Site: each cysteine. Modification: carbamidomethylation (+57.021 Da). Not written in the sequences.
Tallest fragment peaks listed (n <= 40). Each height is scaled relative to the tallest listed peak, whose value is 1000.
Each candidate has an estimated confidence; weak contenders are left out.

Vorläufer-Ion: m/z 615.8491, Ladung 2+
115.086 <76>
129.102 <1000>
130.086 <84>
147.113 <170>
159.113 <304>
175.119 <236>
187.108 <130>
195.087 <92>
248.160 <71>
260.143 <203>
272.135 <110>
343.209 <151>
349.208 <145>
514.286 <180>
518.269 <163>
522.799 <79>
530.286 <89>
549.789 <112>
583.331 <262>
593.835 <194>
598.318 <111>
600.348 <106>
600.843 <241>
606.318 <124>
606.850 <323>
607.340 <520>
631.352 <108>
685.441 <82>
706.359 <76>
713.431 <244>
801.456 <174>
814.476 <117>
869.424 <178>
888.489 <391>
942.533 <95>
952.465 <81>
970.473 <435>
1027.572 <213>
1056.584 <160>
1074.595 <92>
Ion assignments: y1 +R (175.119) | y4 +TQN (518.269) | y5 +I (631.352) | y7 +GL (801.456) | y8 +S (888.489) | y9²⁺ +R (522.799) | b2 +SV (187.108) | b3 +R (343.209) | b6 +SGL (600.348) | b7 +I (713.431) | b8 +T (814.476) | b9 +Q (942.533) | b10 +N (1056.584) | y2-NH3 (272.135) | y9-NH3 (1027.572) | y9-NH3²⁺ (514.286) | a2 (159.113) | p-H2O²⁺ (606.850) | p-NH3²⁺ (607.340)
Possible peptides:
#1 SVRSGLITQNR	0.99
Mods: none
Molecular formula: C50H91N19O17
Theoretical neutral mass: 1229.6840 Da
Mass error: -0.3 ppm
Share of listed intensity explained: 49%
Order not shown by the fragments: S1-V2, G5-L6

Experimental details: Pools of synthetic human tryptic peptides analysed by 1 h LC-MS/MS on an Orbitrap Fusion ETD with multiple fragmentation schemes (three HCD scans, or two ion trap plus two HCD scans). MS2 fragmentation method: HCD. Sample: chemically synthesised peptides.